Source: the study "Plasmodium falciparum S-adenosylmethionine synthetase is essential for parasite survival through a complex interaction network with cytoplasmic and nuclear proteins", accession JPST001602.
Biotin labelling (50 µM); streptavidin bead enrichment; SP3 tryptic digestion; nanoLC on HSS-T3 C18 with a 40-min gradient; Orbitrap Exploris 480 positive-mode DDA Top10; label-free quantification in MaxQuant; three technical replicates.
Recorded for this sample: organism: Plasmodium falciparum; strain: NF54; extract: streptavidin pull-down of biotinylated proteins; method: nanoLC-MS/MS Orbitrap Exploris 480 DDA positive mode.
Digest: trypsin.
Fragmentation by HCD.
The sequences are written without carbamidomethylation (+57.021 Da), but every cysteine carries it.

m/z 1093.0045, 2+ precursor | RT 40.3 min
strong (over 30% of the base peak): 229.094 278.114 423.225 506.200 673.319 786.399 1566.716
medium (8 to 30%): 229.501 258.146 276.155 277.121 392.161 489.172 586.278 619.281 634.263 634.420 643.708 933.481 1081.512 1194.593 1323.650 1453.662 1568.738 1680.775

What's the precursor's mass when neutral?
2183.994 Da, i.e. (m/z − 1.00728) × 2.

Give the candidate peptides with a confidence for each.
- YNNNINEENFFISYFEK | 99%

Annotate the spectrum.
internal-NN at 229.09 | y2-H2O at 258.15 | y2 at 276.16 | internal-FE at 277.12 | b2 at 278.11 | b3 at 392.16 | y3 at 423.23 | b4-NH3 at 489.17 | b4 at 506.20 | y4 at 586.28 | b5 at 619.28 | y5 at 673.32 | y6 at 786.40 | y7 at 933.48 | y9 at 1194.59 | y10 at 1323.65 | y12 at 1566.72

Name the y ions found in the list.
y2, y3, y4, y5, y6, y7, y9, y10 and y12.

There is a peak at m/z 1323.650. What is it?
The ion observed at m/z 1323.650 is y10. It represents the last 10 residues (ENFFISYFEK), charge 1+.

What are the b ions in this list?
b2, b3, b4 and b5.

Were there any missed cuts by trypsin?
No missed sites.